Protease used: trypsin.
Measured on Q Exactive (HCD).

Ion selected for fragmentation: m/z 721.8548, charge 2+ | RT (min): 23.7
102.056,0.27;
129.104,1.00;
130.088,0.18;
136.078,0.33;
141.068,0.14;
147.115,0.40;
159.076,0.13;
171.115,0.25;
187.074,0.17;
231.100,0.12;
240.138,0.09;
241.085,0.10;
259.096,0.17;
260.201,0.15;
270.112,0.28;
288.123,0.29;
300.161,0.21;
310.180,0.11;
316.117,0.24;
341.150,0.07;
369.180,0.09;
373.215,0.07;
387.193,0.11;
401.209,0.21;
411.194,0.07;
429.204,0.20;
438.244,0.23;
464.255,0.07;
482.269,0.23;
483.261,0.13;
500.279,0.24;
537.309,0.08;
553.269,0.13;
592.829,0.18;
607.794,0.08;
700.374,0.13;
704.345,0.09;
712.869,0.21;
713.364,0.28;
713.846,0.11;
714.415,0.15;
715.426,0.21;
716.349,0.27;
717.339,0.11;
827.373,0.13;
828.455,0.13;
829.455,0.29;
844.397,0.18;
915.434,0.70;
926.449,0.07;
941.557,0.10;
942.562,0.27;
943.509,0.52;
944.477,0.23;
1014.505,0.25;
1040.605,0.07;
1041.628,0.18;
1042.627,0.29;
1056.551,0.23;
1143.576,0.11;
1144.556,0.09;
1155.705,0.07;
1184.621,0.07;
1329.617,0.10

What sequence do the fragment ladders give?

The precursor, m/z 721.8548 with charge state 2+, has neutral mass 1441.695 Da.

y fragments, read from the C-terminus, starting with one water and one proton (19.018):
y1 147.115: +128.097 = K
y2 310.180: +163.065 = Y
y? 438.244: +128.064 = a gap (could be Q, or A + G, in either order)
y? 553.269: +115.025 = D
y? 844.397: +291.128 = a gap (could be Q + Y, in either order)
y? 915.434: +71.037 = A
y? 1014.505: +99.071 = V
y? 1329.617: +315.112 = a gap (could be E + W, in either order)
Subtracting the last y ion from MH+: 113.09 = L/I

Take a proton (1.007) as the start and read the b series from the N-terminus:
b2 171.115: +170.108 = a gap (could be A + V, or G + L/I, in either order)
b3 300.161: +129.046 = E
b4 429.204: +129.043 = E

The complement of y 1329.617 lies 57.02 from b 171.115: G

Reading, N- to C-terminus: LGEEVA[291.128 Da]D[128.064 Da]YK (unresolved stretches are given as masses). L is written for L/I.

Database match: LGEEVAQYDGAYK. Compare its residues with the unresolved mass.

The gap of 291.128 is QY, calculated 291.122.
The gap of 128.064 is GA, calculated 128.059.
Calculated mass 1441.673 Da; observed 1441.695 Da.

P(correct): 99%
Matched peaks: 102.056: E immonium, 129.104: y1-H2O, 130.088: y1-NH3, 136.078: Y immonium, 147.115: y1, 171.115: b2, 300.161: b3, 310.180: y2, 316.117: int(GEE), 401.209: a4, 411.194: b4-H2O, 429.204: b4, 438.244: y4, 553.269: y5, 827.373: y7-NH3, 844.397: y7, 915.434: y8, 1014.505: y9, 1329.617: y12